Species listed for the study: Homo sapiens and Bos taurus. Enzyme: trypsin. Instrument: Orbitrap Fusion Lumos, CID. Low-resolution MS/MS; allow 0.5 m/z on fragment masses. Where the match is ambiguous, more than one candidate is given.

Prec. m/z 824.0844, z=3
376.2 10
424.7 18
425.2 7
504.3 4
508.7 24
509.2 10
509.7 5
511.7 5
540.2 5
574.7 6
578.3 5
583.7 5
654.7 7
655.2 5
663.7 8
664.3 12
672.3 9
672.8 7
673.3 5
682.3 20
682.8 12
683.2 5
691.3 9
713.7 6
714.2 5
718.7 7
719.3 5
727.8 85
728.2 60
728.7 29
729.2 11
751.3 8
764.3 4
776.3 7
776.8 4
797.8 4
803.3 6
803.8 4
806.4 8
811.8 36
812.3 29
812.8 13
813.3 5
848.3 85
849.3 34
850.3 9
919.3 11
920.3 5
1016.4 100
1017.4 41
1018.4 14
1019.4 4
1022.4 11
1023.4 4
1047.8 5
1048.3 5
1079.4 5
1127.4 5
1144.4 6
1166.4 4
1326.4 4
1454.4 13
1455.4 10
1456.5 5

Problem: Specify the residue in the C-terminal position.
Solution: Lysine (K).

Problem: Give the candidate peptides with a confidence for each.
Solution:
1) [+229.1629]-NPHLSMLGSC[+57.0215]QPAPSC[+57.0215]QK[+229.1629] | secure

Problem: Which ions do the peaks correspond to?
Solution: 376.2 = y_1 or y_4++ | 424.7 = y_5++ | 504.3 = y_2 | 508.7 = y_7++ | 511.7 = b_7++ | 540.2 = b_8++ | 574.7 = b_9-H2O++ | 578.3 = b_3 | 583.7 = b_9++ | 654.7 = b_10-H2O++ | 663.7 = b_10++ | 664.3 = y_3 | 691.3 = b_4 | 718.7 = b_11-H2O++ | 727.8 = b_11++ | 751.3 = y_4 | 776.3 = b_12++ | 811.8 = b_13++ | 848.3 = y_5 | 849.3 = y_5 iso1 | 919.3 = y_6 | 920.3 = y_6 iso1 | 1016.4 = y_7 | 1017.4 = y_7 iso1 | 1022.4 = b_7 | 1023.4 = b_7 iso1 | 1047.8 = b_17++ | 1079.4 = b_8 | 1144.4 = y_8 | 1166.4 = b_9 | 1326.4 = b_10

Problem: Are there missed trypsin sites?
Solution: None present.